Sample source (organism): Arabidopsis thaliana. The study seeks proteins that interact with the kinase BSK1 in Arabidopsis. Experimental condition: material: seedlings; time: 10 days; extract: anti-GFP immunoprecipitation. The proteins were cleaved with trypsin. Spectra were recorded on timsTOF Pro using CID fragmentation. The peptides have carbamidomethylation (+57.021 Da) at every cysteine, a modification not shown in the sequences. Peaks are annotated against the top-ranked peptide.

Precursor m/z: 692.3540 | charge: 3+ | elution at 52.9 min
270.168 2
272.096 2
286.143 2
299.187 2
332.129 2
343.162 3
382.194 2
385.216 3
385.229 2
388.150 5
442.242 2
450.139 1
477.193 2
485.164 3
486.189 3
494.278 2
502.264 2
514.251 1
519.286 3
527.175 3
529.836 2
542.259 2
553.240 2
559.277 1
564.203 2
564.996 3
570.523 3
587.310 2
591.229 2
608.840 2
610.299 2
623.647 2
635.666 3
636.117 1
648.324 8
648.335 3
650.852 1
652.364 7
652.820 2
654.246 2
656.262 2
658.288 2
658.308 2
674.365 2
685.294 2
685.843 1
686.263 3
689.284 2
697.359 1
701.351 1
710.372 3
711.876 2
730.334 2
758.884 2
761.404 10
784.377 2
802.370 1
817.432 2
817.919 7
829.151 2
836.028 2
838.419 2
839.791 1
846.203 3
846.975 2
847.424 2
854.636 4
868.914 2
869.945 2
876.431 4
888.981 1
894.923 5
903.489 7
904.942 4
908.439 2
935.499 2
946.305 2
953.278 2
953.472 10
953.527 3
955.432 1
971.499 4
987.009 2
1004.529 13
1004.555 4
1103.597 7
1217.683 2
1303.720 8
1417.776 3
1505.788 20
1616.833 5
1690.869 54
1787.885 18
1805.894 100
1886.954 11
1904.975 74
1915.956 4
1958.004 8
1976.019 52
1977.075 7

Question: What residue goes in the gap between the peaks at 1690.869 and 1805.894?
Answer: Taking the difference yields 115.025, in agreement with aspartate (D), residue mass 115.027.

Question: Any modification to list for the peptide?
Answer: None to report.

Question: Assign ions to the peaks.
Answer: {"y_4": 519.29, "y_5": 648.32, "y_6": 761.40, "y_7": 876.43, "y_8": 1004.53, "y_9": 1103.60, "y_10++": 608.84, "y_11": 1303.72, "y_11++": 652.36, "y_13": 1505.79, "y_14++": 817.43, "y_15": 1690.87, "y_16": 1805.89, "y_17": 1904.98, "y_18": 1976.02, "b_4": 385.22, "b_5": 442.24, "y_12-NH3++": 701.35, "y_14-NH3": 1616.83, "y_16-H2O": 1787.89, "y_16-NH3++": 894.92, "y_17-H2O": 1886.95, "y_18-H2O": 1958.00, "b_10-NH3": 955.43, "int AVD": 286.14, "int DGQS": 388.15}

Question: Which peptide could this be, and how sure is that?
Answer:
- VAVDGQSDSIVKDIENMVR, 99%

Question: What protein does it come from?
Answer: Phragmoplastin DRP1A (DRP1A, P42697), residues 149 to 167; it is shared, with other genes numbering 1.